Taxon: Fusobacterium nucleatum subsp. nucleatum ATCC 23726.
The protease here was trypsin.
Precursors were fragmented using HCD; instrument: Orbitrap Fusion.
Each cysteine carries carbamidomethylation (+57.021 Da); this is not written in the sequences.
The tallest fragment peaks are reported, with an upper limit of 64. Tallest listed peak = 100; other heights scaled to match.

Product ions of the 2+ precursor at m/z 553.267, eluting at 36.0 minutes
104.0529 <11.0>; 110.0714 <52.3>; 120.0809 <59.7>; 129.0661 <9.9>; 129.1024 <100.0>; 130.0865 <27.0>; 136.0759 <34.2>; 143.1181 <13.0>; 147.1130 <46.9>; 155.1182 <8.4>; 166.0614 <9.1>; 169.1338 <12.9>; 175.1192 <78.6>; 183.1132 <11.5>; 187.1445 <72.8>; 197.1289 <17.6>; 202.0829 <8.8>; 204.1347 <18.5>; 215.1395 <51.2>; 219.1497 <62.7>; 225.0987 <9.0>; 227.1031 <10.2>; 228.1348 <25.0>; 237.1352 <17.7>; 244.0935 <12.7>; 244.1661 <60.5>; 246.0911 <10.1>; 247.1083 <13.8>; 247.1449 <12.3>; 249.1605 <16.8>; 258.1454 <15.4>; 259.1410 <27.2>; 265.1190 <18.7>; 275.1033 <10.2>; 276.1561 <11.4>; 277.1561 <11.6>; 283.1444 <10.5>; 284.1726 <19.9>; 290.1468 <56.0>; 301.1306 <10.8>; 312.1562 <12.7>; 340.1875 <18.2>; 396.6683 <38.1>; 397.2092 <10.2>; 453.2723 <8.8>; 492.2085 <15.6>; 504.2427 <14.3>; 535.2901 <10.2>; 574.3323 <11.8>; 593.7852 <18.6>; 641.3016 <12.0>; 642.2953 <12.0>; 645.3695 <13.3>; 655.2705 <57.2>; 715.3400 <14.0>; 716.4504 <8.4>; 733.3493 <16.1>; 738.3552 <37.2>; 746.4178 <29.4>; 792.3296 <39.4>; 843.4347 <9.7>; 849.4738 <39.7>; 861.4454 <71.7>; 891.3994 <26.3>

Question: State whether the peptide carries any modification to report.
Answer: No modifications to list.

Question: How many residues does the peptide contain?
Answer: 9 residues long.

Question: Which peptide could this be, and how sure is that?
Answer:
- TIVHYSDDR (confidence 99%)

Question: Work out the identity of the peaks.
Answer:
175.1192	y1
187.1445	a2
655.2705	y5
290.1468	y2
110.0714	imm H
215.1395	b2
792.3296	y6
396.6683	y6 2+
136.0759	imm Y
891.3994	y7
197.1289	b2-H2O
492.2085	y4

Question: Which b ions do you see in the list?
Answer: b2.

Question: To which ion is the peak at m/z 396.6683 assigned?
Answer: The ion observed at m/z 396.6683 is y6 2+. It represents the last 6 residues (HYSDDR), charge 2+.

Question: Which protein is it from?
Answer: UbiD family decarboxylase (HMPREF0397_1769, D5REY4), residues 347 to 355.

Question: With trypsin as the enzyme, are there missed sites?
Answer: Missed cleavages: none.